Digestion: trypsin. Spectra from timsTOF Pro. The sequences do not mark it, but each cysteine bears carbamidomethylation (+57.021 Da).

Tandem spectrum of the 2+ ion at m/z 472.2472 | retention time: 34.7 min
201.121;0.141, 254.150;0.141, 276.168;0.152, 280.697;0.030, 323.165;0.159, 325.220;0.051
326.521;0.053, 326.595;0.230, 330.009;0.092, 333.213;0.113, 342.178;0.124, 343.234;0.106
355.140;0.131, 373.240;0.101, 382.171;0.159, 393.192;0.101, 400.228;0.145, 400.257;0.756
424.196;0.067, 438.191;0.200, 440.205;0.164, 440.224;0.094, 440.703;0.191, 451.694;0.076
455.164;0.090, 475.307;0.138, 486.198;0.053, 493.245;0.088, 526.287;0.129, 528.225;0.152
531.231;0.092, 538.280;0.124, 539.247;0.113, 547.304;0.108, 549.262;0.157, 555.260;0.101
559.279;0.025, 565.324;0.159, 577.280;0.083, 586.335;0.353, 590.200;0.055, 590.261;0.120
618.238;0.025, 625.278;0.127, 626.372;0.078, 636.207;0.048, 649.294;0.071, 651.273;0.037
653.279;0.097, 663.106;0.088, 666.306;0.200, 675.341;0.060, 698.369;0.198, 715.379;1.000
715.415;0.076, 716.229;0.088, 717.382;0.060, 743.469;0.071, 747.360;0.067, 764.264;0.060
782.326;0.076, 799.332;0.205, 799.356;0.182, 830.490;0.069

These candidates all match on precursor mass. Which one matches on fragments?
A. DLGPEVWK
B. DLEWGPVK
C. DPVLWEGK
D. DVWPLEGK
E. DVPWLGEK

Candidate B.

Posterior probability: 98%
Fragment matches:
715.379 → y6
400.257 → y4
586.335 → y5
201.121 → a2
254.150 → int. GPV
343.234 → y3